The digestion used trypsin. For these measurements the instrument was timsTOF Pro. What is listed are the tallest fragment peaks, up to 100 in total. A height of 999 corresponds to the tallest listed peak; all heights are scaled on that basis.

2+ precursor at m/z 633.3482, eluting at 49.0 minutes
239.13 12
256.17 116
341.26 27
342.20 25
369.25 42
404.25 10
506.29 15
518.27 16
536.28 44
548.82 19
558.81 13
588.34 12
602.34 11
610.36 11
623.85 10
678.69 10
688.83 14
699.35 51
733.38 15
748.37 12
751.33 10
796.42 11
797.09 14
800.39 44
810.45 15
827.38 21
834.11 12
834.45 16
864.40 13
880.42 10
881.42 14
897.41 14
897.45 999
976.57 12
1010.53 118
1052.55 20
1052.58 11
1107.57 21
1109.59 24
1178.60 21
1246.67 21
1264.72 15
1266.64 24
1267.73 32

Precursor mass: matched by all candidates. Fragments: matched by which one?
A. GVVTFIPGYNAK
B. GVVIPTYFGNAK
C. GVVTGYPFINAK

Best fit: B

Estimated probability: 0.99
Matched peaks: 536.28 (y5+); 699.35 (y6+); 800.39 (y7+); 897.45 (y8+); 1010.53 (y9+); 1109.59 (y10+); 256.17 (b3+); 369.25 (b4+); 880.42 (y8-NH3+); 341.26 (a4+)